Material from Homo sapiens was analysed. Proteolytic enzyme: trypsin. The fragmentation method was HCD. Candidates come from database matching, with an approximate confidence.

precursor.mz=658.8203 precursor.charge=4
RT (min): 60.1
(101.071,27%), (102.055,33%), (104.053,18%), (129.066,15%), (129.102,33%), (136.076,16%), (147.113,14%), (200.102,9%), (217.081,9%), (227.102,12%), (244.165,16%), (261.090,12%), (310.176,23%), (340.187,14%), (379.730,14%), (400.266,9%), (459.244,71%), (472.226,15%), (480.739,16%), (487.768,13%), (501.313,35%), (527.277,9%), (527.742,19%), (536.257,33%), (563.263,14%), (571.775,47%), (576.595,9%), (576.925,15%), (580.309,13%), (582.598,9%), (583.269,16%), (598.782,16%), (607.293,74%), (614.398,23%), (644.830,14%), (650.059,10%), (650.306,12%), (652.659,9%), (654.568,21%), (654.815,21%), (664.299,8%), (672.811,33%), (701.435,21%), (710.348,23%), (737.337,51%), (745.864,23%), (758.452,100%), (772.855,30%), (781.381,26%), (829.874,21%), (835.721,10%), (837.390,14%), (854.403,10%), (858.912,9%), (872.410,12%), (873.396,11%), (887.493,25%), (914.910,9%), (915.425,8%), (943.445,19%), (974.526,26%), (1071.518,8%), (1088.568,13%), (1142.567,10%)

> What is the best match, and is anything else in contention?
KEEREAEAQAAMEANSEGSLTRPK
How sure: 99%

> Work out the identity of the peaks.
101.071,immonium Q
102.055,immonium E
104.053,immonium M
129.102,y(1)-18
147.113,y(1)
200.102,AQ internal
217.081,SE internal
244.165,y(2)
261.090,ME internal
379.730,y(7)(2+)
400.266,y(3)
472.226,b(8)(2+)
487.768,y(9)(2+)
501.313,y(4)
527.742,b(9)-17(2+)
536.257,b(9)(2+)
563.263,b(10)-17(2+)
571.775,b(10)(2+)
580.309,y(11)(2+)
582.598,b(16)(3+)
598.782,b(11)-17(2+)
607.293,b(11)(2+)
614.398,y(5)
644.830,y(12)(2+)
654.568,precursor-17(4+)
654.815,precursor-17(4+) iso1
664.299,b(12)-17(2+)
672.811,b(12)(2+)
701.435,y(6)
710.348,y(13)(2+)
737.337,b(13)(2+)
745.864,y(14)(2+)
758.452,y(7)
772.855,b(14)(2+)
781.381,y(15)(2+)
829.874,b(15)(2+)
854.403,b(7)-18
872.410,b(7)
873.396,b(16)(2+)
887.493,y(8)
943.445,b(8)
974.526,y(9)
1088.568,y(10)

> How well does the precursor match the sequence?
m/z (calc) = 658.8212; error = -1.4 ppm.